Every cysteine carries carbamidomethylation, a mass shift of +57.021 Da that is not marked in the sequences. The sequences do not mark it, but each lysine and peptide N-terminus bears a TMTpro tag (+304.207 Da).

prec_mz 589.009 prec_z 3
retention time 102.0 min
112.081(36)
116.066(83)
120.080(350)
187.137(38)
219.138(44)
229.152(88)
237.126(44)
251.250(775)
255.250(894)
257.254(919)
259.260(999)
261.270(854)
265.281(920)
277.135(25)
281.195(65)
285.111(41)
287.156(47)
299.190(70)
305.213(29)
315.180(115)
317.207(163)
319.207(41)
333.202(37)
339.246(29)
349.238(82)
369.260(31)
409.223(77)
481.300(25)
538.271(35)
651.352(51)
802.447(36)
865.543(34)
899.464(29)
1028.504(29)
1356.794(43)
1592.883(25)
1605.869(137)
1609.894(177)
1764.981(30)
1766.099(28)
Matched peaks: 120.080 (imm(F)), 305.213 (cleaved tag), 369.260 (b1++), 409.223 (y3), 538.271 (y4), 651.352 (y5), 899.464 (y7), 1028.504 (y8), 1356.794 (b6)
Call: KEFTLEFSR 90%
Calculated mass: 1764.0067 Da
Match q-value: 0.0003
Observed mass: 1764.005 Da
Order not fixed by the main ion series: F3-T4, F7-R9

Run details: Taxonomy: Cricetulus griseus. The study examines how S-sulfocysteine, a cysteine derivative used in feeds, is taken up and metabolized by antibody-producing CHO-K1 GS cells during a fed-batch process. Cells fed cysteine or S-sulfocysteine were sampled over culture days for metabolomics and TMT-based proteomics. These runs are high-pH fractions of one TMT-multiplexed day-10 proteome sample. The sample: run type: fraction series; strain: CHO-K1 GS; material: cells; extract: tryptic peptides, high pH reversed-phase fraction; fraction: fraction 3. Digestion was done with trypsin. Source instrument: timsTOF Pro.